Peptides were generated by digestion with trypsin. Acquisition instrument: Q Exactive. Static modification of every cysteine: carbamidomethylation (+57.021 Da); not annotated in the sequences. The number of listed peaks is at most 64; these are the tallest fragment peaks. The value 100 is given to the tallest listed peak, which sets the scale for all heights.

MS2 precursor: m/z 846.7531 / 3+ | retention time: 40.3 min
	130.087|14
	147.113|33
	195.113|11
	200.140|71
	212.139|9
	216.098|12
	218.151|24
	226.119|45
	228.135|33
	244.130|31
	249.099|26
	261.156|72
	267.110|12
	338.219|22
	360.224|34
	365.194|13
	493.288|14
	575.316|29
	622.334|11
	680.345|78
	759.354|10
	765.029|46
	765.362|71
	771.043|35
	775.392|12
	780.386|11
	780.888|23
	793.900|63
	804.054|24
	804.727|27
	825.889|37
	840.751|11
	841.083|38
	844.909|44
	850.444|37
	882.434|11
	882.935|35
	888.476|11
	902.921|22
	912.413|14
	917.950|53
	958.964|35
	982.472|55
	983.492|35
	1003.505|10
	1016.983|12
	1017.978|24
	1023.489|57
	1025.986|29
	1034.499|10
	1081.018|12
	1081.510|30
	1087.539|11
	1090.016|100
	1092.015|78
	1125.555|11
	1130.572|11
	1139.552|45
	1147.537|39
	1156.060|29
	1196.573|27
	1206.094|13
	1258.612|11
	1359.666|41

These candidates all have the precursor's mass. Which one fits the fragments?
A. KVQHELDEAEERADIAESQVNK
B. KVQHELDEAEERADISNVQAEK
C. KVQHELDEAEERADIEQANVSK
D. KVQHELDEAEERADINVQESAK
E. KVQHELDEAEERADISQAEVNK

Answer A: KVQHELDEAEERADIAESQVNK.

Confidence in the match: very strong
Fragment assignments: y_1-NH3 130.087, y_1 147.113, VQ-CO internal 200.140, SQ internal 216.098, VQ internal 228.135, y_2-NH3 244.130, HE-H2O internal 249.099, y_2 261.156, HE internal 267.110, b_3-H2O 338.219, y_3 360.224, VQH internal 365.194, b_4 493.288, y_5 575.316, b_5 622.334, y_12++ 680.345, y_7 775.392, y_14++ 780.386, y_21+++ 804.054, b_14++ 825.889, p-H2O+++ 840.751, p-NH3+++ 841.083, y_15++ 844.909, b_7 850.444, b_15++ 882.434, y_8 888.476, b_16++ 917.950, y_17++ 958.964, b_17++ 982.472, y_9 1003.505, b_18-H2O++ 1016.983, y_18++ 1023.489, b_18++ 1025.986, b_19-H2O++ 1081.018, b_19-NH3++ 1081.510, b_19++ 1090.016, y_19++ 1092.015, b_20++ 1139.552, y_20-NH3++ 1147.537, b_21++ 1196.573